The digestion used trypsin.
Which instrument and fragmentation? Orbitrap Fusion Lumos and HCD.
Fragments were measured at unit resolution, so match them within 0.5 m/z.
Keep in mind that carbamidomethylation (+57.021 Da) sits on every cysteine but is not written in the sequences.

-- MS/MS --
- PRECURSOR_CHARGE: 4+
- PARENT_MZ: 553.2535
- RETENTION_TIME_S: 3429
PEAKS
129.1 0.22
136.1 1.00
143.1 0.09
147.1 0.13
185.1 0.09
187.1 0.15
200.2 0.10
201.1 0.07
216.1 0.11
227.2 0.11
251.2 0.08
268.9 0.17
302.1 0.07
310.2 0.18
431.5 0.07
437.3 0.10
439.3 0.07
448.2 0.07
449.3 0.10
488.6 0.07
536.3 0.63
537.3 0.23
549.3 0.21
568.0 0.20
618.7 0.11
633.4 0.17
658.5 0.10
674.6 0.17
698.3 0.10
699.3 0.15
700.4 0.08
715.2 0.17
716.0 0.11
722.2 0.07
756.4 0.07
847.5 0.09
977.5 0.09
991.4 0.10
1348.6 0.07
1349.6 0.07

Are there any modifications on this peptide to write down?
Negative.

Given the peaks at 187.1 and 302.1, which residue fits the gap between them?
The gap is 115.0, which matches aspartate (D), residue mass 115.0.

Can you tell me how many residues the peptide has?
18 amino acid residues.

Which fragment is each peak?
y1+ at 147.1, y2+ at 310.2, y3+ at 439.3, y4+ at 536.3, y4++ at 268.9, y5+ at 699.3, y7+ at 977.5, b2+ at 187.1, b3+ at 302.1, b6+ at 722.2, b12+ at 1348.6, b12++ at 674.6, b13++ at 756.4, y1-H2O+ at 129.1, b4-NH3+ at 448.2, imm Y at 136.1, y4+ iso1 at 537.3, y5+ iso1 at 700.4, b12+ iso1 at 1349.6

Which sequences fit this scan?
ADDYEQVKNVADYYPEYK [0.99]

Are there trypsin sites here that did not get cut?
1, after K8.